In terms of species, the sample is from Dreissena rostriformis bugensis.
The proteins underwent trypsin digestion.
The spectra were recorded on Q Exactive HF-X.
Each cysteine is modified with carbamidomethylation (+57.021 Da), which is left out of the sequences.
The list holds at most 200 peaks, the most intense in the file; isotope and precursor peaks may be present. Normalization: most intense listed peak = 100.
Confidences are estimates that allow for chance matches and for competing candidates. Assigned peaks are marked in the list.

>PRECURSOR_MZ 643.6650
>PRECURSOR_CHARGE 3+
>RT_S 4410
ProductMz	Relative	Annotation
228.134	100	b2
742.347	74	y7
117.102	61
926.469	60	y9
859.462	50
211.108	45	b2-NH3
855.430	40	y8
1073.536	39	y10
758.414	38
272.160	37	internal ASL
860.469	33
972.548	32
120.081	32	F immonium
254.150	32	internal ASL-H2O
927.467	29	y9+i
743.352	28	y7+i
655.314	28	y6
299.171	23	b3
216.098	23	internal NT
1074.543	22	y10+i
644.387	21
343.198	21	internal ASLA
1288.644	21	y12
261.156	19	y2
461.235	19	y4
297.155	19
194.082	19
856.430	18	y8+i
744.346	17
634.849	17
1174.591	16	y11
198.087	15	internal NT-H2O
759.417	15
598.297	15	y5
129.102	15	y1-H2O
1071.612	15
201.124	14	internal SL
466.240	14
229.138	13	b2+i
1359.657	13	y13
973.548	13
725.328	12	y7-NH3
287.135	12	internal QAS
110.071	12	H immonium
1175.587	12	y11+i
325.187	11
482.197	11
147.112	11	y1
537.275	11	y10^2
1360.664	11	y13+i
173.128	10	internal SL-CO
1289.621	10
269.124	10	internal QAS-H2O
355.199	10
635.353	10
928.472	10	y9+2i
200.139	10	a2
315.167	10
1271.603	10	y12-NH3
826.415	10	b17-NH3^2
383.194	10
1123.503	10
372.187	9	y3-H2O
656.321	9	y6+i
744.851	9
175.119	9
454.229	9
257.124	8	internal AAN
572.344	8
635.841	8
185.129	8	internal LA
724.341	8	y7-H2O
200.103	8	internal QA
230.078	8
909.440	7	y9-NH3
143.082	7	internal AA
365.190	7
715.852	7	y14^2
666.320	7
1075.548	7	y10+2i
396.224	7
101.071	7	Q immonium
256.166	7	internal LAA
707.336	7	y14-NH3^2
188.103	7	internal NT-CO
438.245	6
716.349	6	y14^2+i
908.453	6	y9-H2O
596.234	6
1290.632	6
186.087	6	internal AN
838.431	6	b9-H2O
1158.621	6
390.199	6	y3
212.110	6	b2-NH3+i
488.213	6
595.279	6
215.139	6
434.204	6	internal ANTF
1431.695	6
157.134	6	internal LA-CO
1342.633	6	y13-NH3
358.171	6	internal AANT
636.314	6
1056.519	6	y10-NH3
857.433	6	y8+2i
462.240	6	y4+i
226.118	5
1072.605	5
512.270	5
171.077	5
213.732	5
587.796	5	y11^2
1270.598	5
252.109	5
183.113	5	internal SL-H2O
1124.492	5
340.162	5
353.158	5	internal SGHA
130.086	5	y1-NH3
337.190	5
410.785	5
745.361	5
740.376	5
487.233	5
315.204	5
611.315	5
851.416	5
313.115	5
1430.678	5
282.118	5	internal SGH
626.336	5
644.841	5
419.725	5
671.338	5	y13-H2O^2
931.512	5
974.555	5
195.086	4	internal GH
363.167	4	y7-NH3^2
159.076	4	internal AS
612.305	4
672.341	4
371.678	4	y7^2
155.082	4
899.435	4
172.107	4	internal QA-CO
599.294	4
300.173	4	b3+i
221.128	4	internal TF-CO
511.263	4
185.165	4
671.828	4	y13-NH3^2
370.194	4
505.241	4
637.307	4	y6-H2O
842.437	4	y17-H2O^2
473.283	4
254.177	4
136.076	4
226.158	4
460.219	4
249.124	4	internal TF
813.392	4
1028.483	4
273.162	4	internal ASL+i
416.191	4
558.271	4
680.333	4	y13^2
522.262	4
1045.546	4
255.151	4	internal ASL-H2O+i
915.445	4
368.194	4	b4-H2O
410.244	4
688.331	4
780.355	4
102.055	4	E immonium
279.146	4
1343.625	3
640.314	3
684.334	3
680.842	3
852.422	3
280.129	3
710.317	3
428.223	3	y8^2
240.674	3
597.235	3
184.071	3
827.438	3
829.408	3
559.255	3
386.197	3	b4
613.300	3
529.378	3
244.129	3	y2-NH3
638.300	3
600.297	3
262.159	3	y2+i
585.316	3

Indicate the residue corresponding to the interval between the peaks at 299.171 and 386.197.
The distance between the peaks is 87.026, which fits the residue mass of serine (S), 87.032.

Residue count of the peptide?
Its length is 19 residues.

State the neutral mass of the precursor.
1927.973 Da, i.e. (m/z − 1.00728) × 3.

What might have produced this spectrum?
VQASLAANTFAISGHAENK
Chance of being right: 99%

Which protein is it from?
Transcription factor BTF3 (DPMN_192604, A0A9D3Y508, Dreissena polymorpha), residues 76 to 94.

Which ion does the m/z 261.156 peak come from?
The identity of the m/z 261.156 peak is y2: the last 2 residues (NK), charge 1+.

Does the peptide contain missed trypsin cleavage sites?
None were missed.

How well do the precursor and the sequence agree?
Referenced to the computed m/z of 643.6657, the error is -1.0 ppm.